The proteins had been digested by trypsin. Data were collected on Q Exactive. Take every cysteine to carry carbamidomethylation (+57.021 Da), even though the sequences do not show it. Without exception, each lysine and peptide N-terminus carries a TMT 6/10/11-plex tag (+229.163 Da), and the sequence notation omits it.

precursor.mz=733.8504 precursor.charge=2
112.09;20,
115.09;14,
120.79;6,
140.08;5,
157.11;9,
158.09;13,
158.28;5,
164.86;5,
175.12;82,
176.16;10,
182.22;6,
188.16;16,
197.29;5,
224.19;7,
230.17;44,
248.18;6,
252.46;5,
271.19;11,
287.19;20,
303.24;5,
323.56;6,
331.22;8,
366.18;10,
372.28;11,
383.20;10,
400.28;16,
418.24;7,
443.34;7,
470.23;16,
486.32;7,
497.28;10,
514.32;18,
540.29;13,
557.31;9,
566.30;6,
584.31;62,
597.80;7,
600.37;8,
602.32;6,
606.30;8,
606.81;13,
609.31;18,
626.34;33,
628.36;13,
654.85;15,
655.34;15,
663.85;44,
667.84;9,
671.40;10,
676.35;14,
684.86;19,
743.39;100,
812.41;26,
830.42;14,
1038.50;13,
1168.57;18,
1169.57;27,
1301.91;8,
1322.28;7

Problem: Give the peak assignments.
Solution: 112.09 R-NH3 immonium; 157.11 y1-H2O; 158.09 y1-NH3; 175.12 y1; 230.17 cleaved tag; 287.19 b1; 331.22 y2; 372.28 a2; 383.20 int PER; 400.28 b2; 486.32 a3; 514.32 b3; 540.29 y4-NH3; 557.31 y4; 597.80 b9-H3PO4^2+; 600.37 a4; 626.34 y5-H3PO4; 628.36 b4; 684.86 prec-H3PO4^2+; 743.39 b5; 812.41 b6-H3PO4; 1038.50 b8-H3PO4

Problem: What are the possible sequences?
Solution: GLNNDS(ph)PERR (high)

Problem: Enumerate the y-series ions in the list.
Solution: y1, y2 and y4.

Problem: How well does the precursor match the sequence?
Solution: The deviation from the calculated m/z of 733.8512 is -1.0 ppm.

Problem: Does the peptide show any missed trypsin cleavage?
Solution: Uncut after R9; total 1.

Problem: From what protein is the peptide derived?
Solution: SLIT-ROBO Rho GTPase-activating protein 1 (SRGAP1, Q7Z6B7), residues 901 to 910.